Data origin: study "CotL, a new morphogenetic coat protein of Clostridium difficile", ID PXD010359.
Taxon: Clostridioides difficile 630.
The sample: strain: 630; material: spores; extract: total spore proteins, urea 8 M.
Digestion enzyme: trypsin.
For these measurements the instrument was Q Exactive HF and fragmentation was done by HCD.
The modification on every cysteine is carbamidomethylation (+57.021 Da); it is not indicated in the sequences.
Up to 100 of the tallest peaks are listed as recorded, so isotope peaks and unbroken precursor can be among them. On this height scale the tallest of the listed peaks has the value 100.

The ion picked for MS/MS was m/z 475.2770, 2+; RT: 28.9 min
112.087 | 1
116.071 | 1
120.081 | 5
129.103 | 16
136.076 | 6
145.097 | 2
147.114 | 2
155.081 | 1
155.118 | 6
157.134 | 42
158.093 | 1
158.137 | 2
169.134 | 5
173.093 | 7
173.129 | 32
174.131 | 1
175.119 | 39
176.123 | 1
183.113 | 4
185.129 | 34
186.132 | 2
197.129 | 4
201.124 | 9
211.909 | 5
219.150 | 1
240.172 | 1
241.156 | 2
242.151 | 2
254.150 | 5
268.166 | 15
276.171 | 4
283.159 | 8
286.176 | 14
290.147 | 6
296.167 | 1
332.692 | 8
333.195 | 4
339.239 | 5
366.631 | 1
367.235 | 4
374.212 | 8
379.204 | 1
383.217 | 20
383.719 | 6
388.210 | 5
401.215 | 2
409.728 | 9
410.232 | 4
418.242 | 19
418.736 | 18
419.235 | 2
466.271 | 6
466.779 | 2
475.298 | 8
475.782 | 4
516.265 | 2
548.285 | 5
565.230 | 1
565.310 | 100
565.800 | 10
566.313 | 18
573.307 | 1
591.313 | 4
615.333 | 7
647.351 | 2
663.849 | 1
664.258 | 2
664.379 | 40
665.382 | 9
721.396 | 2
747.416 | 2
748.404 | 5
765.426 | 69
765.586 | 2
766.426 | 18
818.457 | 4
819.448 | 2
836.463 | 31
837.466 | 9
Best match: LATVFKDR - 99%
Modified residues: none; Calculated monoisotopic mass: 948.5393 Da; Precursor mass error: +0.2 ppm; Backbone bonds with an ion: 7 of 7; Species: Clostridioides difficile; Neutral mass: 948.539 Da
Interpreted peaks: 175.119 (y1), 290.147 (y2), 418.242 (y3), 565.310 (y4), 283.159 (y4²⁺), 664.379 (y5), 332.692 (y5²⁺), 765.426 (y6), 383.217 (y6²⁺), 836.463 (y7), 418.736 (y7²⁺), 185.129 (b2), 286.176 (b3), 158.093 (y1-NH3), 401.215 (y3-NH3), 548.285 (y4-NH3), 647.351 (y5-NH3), 747.416 (y6-H2O), 748.404 (y6-NH3), 374.212 (y6-H2O²⁺), 818.457 (y7-H2O), 409.728 (y7-H2O²⁺), 268.166 (b3-H2O), 367.235 (b4-H2O), 157.134 (a2), 466.271 (parent-H2O²⁺), 145.097 (internal-AT-CO), 155.081 (internal-AT-H2O), 173.093 (internal-AT), 173.129 (internal-TV-CO), 183.113 (internal-TV-H2O), 201.124 (internal-TV), 276.171 (internal-FK), 112.087 (immonium R-NH3), 120.081 (immonium F), 158.137 (a2 isotope), 174.131 (internal-TV-CO isotope), 176.123 (y1 isotope), 186.132 (b2 isotope), 333.195 (y5²⁺ isotope), 383.719 (y6²⁺ isotope), 410.232 (y7-H2O²⁺ isotope), 419.235 (y7²⁺ isotope), 566.313 (y4 isotope), 665.382 (y5 isotope), 766.426 (y6 isotope), 837.466 (y7 isotope)